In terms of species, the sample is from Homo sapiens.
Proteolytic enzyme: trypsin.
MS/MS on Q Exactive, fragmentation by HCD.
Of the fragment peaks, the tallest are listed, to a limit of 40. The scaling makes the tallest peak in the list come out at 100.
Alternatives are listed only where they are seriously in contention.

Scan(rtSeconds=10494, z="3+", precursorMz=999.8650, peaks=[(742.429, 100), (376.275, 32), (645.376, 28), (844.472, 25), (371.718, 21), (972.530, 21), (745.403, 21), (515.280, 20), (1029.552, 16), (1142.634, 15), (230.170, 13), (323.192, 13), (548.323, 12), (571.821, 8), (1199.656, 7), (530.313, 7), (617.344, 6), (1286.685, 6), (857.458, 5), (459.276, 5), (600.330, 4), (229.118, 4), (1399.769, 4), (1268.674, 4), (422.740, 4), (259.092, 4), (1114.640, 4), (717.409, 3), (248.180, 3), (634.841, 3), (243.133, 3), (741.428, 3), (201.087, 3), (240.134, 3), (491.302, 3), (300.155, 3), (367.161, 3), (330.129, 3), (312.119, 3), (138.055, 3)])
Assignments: 376.275 -> y1, 491.302 -> y2, 548.323 -> y3, 645.376 -> y4, 323.192 -> y4++, 742.429 -> y5, 371.718 -> y5++, 857.458 -> y6, 459.276 -> b2, 530.313 -> b3, 617.344 -> b4, 745.403 -> b5, 844.472 -> b6, 972.530 -> b7, 1029.552 -> b8, 1142.634 -> b9, 1199.656 -> b10, 1286.685 -> b11, 1399.769 -> b12, 1268.674 -> b11-H2O, 717.409 -> a5, 1114.640 -> a9, 201.087 -> int EA, 229.118 -> int VE, 243.133 -> int LE, 259.092 -> int EE, 300.155 -> int EAV, 312.119 -> int EEA-H2O, 330.129 -> int EEA, 367.161 -> int DPPG, 230.170 -> tag ion
Candidates:
#1 (tmt)-TQASQVQGLGSLEEAVEALDPPGDK(tmt) | 0.99
Mods: a TMT 6/10/11-plex tag on the N-terminus and a TMT 6/10/11-plex tag on K25; Molecular formula: C123[13C]8H215N31[15N]2O46; Theoretical neutral mass: 2996.5708 Da; Precursor mass error: +0.8 ppm; Matched intensity: 89%; Cleavages seen: 17 of 24; From protein: Rho GTPase-activating protein 4 (ARHGAP4, P98171); Precursor neutral mass: 2996.573 Da